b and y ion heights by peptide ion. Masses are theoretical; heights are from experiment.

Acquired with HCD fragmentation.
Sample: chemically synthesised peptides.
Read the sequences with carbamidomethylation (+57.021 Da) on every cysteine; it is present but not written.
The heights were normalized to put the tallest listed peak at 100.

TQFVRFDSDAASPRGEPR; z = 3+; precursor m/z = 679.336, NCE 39
ion 175.1190: 32.0 = y1+
ion 230.1135: 31.0 = b2+
ion 272.1717: 100.0 = y2+
ion 356.1985: 3.0 = y6++
ion 377.1819: 10.0 = b3+
ion 399.7145: 2.0 = y7++
ion 458.2358: 7.0 = y4+
ion 470.7516: 26.0 = y9++
ion 476.2504: 2.0 = b4+
ion 528.2651: 1.0 = y10++
ion 548.7565: 2.0 = b9++
ion 571.7811: 9.0 = y11++
ion 629.2946: 3.0 = y12++
ion 632.3515: 3.0 = b5+
ion 702.8287: 5.0 = y13++
ion 711.3896: 1.0 = y6+
ion 789.8866: 3.0 = b14++
ion 818.3973: 3.0 = b15++
ion 882.9186: 11.0 = b16++
ion 894.4468: 9.0 = b7+
ion 981.4789: 2.0 = b8+
ion 1096.5059: 22.0 = b9+
ion 1167.5430: 3.0 = b10+
ion 1238.5801: 2.0 = b11+
ion 1325.6121: 2.0 = b12+

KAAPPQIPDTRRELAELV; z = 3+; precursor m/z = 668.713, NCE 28
ion 118.0863: 3.0 = y1+
ion 200.1394: 8.0 = b2+
ion 231.1703: 2.0 = y2+
ion 271.1765: 19.0 = b3+
ion 368.2292: 2.0 = b4+
ion 543.8170: 97.0 = y9++
ion 593.3406: 1.0 = b6+
ion 649.8568: 3.0 = y11++
ion 706.4246: 4.0 = b7+
ion 770.4281: 2.0 = y13++
ion 818.9545: 30.0 = y14++
ion 867.4809: 100.0 = y15++
ion 887.4839: 1.0 = b16++
ion 902.9995: 70.0 = y16++
ion 918.5043: 24.0 = b9+
ion 938.5180: 83.0 = y17++
ion 944.0260: 4.0 = b17++
ion 1086.6266: 2.0 = y9+

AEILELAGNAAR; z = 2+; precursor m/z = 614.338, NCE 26
ion 175.1190: 6.0 = y1+
ion 201.0870: 63.0 = b2+
ion 246.1561: 7.0 = y2+
ion 314.1711: 89.0 = b3+
ion 317.1932: 7.0 = y3+
ion 336.6930: 1.0 = y7++
ion 401.2143: 2.0 = y8++
ion 427.2551: 30.0 = b4+
ion 431.2361: 11.0 = y4+
ion 457.7563: 6.0 = y9++
ion 488.2576: 100.0 = y5+
ion 514.2984: 9.0 = y10++
ion 556.2977: 33.0 = b5+
ion 559.2947: 97.0 = y6+
ion 669.3818: 14.0 = b6+
ion 672.3787: 71.0 = y7+
ion 740.4189: 8.0 = b7+
ion 797.4404: 1.0 = b8+
ion 801.4213: 75.0 = y8+
ion 914.5054: 47.0 = y9+
ion 982.5204: 2.0 = b10+
ion 1027.5895: 11.0 = y10+

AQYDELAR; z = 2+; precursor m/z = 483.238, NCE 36
ion 175.1190: 30.0 = y1+
ion 200.1030: 38.0 = b2+
ion 246.1561: 11.0 = y2+
ion 359.2401: 21.0 = y3+
ion 488.2827: 55.0 = y4+
ion 603.3097: 41.0 = y5+
ion 766.3730: 100.0 = y6+

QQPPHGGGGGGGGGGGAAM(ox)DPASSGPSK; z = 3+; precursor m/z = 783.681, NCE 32
ion 147.1128: 3.0 = y1+
ion 234.1448: 2.0 = y2+
ion 257.1244: 26.0 = b2+
ion 331.1976: 12.0 = y3+
ion 354.1772: 2.0 = b3+
ion 365.6901: 5.0 = y8++
ion 388.2191: 19.0 = y4+
ion 475.2511: 20.0 = y5+
ion 496.7213: 6.0 = y10++
ion 532.2399: 7.0 = y11++
ion 551.2447: 6.0 = b14++
ion 562.2831: 18.0 = y6+
ion 567.7584: 2.0 = y12++
ion 579.7554: 6.0 = b15++
ion 588.2889: 1.0 = b5+
ion 596.2692: 1.0 = y13++
ion 608.2661: 12.0 = b16++
ion 624.7799: 3.0 = y14++
ion 633.3203: 6.0 = y7+
ion 643.7847: 9.0 = b17++
ion 653.2906: 2.0 = y15++
ion 679.3032: 5.0 = b18++
ion 730.3730: 100.0 = y8+
ion 810.3344: 2.0 = b20++
ion 845.4000: 42.0 = y9+
ion 873.3962: 1.0 = b10+
ion 930.4177: 1.0 = b11+
ion 949.9059: 7.0 = y24++
ion 987.4391: 1.0 = b12+
ion 992.4354: 24.0 = y10+
ion 998.4323: 2.0 = y25++
ion 1044.4606: 2.0 = b13+
ion 1046.9587: 26.0 = y26++
ion 1063.4724: 25.0 = y11+
ion 1101.4821: 7.0 = b14+
ion 1134.5095: 4.0 = y12+
ion 1158.5035: 2.0 = b15+
ion 1191.5310: 4.0 = y13+
ion 1215.5250: 2.0 = b16+
ion 1248.5525: 4.0 = y14+
ion 1286.5621: 2.0 = b17+
ion 1305.5740: 1.0 = y15+

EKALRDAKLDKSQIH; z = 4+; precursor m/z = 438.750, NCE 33
ion 156.0768: 100.0 = y1+
ion 242.6293: 2.0 = y4++
ion 269.1608: 17.0 = y2+
ion 299.6872: 3.0 = b5++
ion 306.6768: 12.0 = y5++
ion 329.1819: 4.0 = b3+
ion 347.2014: 12.0 = y9+++
ion 364.1903: 6.0 = y6++
ion 397.2194: 4.0 = y3+
ion 420.7323: 14.0 = y7++
ion 437.5774: 5.0 = y11+++
ion 452.5929: 3.0 = b12+++
ion 456.7667: 1.0 = b8++
ion 475.2720: 12.0 = y12+++
ion 484.2514: 37.0 = y4+
ion 484.7798: 4.0 = y8++
ion 498.9511: 52.0 = y13+++
ion 513.3087: 2.0 = b9++
ion 520.2984: 8.0 = y9++
ion 532.9738: 1.0 = b14+++
ion 541.6494: 5.0 = y14+++
ion 570.8222: 2.0 = b10++
ion 577.8118: 2.0 = y10++
ion 612.3464: 12.0 = y5+
ion 634.8697: 2.0 = b11++
ion 713.3940: 2.0 = b6+
ion 727.3734: 9.0 = y6+
ion 742.4150: 1.0 = b13++
ion 840.4574: 2.0 = y7+

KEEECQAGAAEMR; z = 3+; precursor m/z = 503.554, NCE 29
ion 175.1190: 10.0 = y1+
ion 253.6232: 3.0 = y4++
ion 258.1448: 3.0 = b2+
ion 289.1418: 4.0 = y5++
ion 306.1594: 18.0 = y2+
ion 338.6340: 7.0 = b5++
ion 387.1874: 3.0 = b3+
ion 402.6633: 5.0 = b6++
ion 435.2020: 16.0 = y3+
ion 438.1818: 7.0 = b7++
ion 506.2391: 42.0 = y4+
ion 516.2300: 13.0 = b4+
ion 577.2762: 19.0 = y5+
ion 634.2977: 100.0 = y6+
ion 676.2607: 14.0 = b5+
ion 705.3348: 35.0 = y7+
ion 804.3193: 21.0 = b6+
ion 833.3934: 2.0 = y8+
ion 875.3564: 3.0 = b7+
ion 932.3778: 7.0 = b8+
ion 1003.4149: 1.0 = b9+

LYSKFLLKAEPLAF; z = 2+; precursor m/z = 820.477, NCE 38
ion 166.0863: 100.0 = y1+
ion 237.1234: 57.0 = y2+
ion 277.1547: 92.0 = b2+
ion 350.2074: 9.0 = y3+
ion 364.1867: 25.0 = b3+
ion 447.2602: 75.0 = y4+
ion 492.2816: 17.0 = b4+
ion 532.8288: 4.0 = b9++
ion 574.8394: 3.0 = y10++
ion 576.3028: 7.0 = y5+
ion 597.3501: 5.0 = b10++
ion 639.3501: 64.0 = b5+
ion 645.8765: 5.0 = b11++
ion 702.4185: 37.0 = b12++
ion 752.4341: 49.0 = b6+
ion 775.4349: 20.0 = y7+
ion 865.5182: 33.0 = b7+
ion 888.5189: 12.0 = y8+
ion 993.6132: 5.0 = b8+
ion 1001.6030: 9.0 = y9+
ion 1064.6503: 14.0 = b9+
ion 1148.6714: 8.0 = y10+
ion 1193.6929: 13.0 = b10+
ion 1276.7664: 3.0 = y11+

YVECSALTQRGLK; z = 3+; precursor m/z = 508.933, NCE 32
ion 147.1128: 17.9 = y1+
ion 260.1969: 2.4 = y2+
ion 263.1390: 21.4 = b2+
ion 443.7771: 3.6 = y8++
ion 487.2931: 17.9 = y9++
ion 567.3084: 40.5 = y10++
ion 601.3780: 8.3 = y5+
ion 631.8297: 100.0 = y11++
ion 681.3639: 38.1 = y12++
ion 702.4257: 42.8 = y6+
ion 815.5098: 23.8 = y7+
ion 886.5469: 15.5 = y8+
ion 973.5789: 25.0 = y9+

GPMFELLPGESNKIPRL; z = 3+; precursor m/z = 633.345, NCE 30
ion 132.1019: 7.0 = y1+
ion 155.0815: 34.0 = b2+
ion 286.1220: 13.0 = b3+
ion 288.2030: 1.0 = y2+
ion 385.2558: 16.0 = y3+
ion 414.2585: 2.0 = y7++
ion 433.1904: 4.0 = b4+
ion 498.3398: 7.0 = y4+
ion 507.2906: 3.0 = y9++
ion 555.8170: 100.0 = y10++
ion 562.2330: 3.0 = b5+
ion 612.3589: 29.0 = y11++
ion 626.4348: 2.0 = y5+
ion 668.9010: 12.0 = y12++
ion 675.3171: 3.0 = b6+
ion 733.4223: 17.0 = y13++
ion 740.4777: 3.0 = y6+
ion 788.4011: 2.0 = b7+
ion 806.9565: 19.0 = y14++
ion 827.5098: 5.0 = y7+
ion 872.4767: 7.0 = y15++
ion 1013.5738: 5.0 = y9+
ion 1110.6266: 42.0 = y10+
ion 1223.7107: 2.0 = y11+
ion 1336.7947: 1.0 = y12+

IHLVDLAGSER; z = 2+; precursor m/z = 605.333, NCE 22
ion 175.1190: 2.0 = y1+
ion 251.1503: 92.0 = b2+
ion 364.2343: 47.0 = b3+
ion 391.1936: 2.0 = y3+
ion 448.2150: 11.0 = y4+
ion 463.3027: 15.0 = b4+
ion 519.2521: 9.0 = y5+
ion 548.7909: 63.0 = y10++
ion 578.3297: 10.0 = b5+
ion 632.3362: 13.0 = y6+
ion 691.4138: 7.0 = b6+
ion 747.3632: 27.0 = y7+
ion 762.4509: 8.0 = b7+
ion 846.4316: 47.0 = y8+
ion 959.5156: 100.0 = y9+

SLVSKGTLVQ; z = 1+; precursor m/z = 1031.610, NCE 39
ion 147.0764: 11.0 = y1+
ion 201.1234: 100.0 = b2+
ion 246.1448: 8.0 = y2+
ion 300.1918: 27.0 = b3+
ion 359.2289: 2.0 = y3+
ion 387.2238: 10.0 = b4+
ion 515.3188: 3.0 = b5+
ion 572.3402: 14.0 = b6+
ion 645.3930: 7.0 = y6+
ion 673.3879: 7.0 = b7+
ion 732.4250: 2.0 = y7+
ion 786.4720: 2.0 = b8+

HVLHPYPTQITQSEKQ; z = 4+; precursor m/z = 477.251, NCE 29
ion 147.0764: 25.0 = y1+
ion 237.1346: 8.0 = b2+
ion 246.1266: 1.0 = y4++
ion 275.1714: 21.0 = y2+
ion 292.6688: 3.0 = b5++
ion 310.1559: 5.0 = y5++
ion 350.2187: 5.0 = b3+
ion 358.5224: 3.0 = b9+++
ion 374.2005: 21.0 = b6++
ion 404.2140: 8.0 = y3+
ion 422.7269: 4.0 = b7++
ion 429.8997: 22.0 = b11+++
ion 473.2507: 41.0 = b8++
ion 487.2776: 21.0 = b4+
ion 491.2460: 42.0 = y4+
ion 537.2800: 100.0 = b9++
ion 593.8220: 17.0 = b10++
ion 619.3046: 33.0 = y5+
ion 644.3458: 2.0 = b11++
ion 720.3522: 32.0 = y6+
ion 747.3937: 29.0 = b6+
ion 833.4363: 4.0 = y7+
ion 945.4941: 3.0 = b8+
ion 1073.5527: 7.0 = b9+

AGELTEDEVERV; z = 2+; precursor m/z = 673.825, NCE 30
ion 129.0659: 21.0 = b2+
ion 258.1085: 72.0 = b3+
ion 274.1874: 11.0 = y2+
ion 371.1925: 13.0 = b4+
ion 403.2299: 14.0 = y3+
ion 472.2402: 7.0 = b5+
ion 488.7327: 3.0 = y8++
ion 502.2984: 13.0 = y4+
ion 545.2748: 3.0 = y9++
ion 601.2828: 3.0 = b6+
ion 615.2858: 3.0 = b11++
ion 631.3409: 17.0 = y5+
ion 716.3098: 1.0 = b7+
ion 746.3679: 39.0 = y6+
ion 845.3523: 1.0 = b8+
ion 875.4105: 56.0 = y7+
ion 976.4582: 100.0 = y8+
ion 1089.5422: 24.0 = y9+
ion 1218.5848: 2.0 = y10+
ion 1275.6063: 1.0 = y11+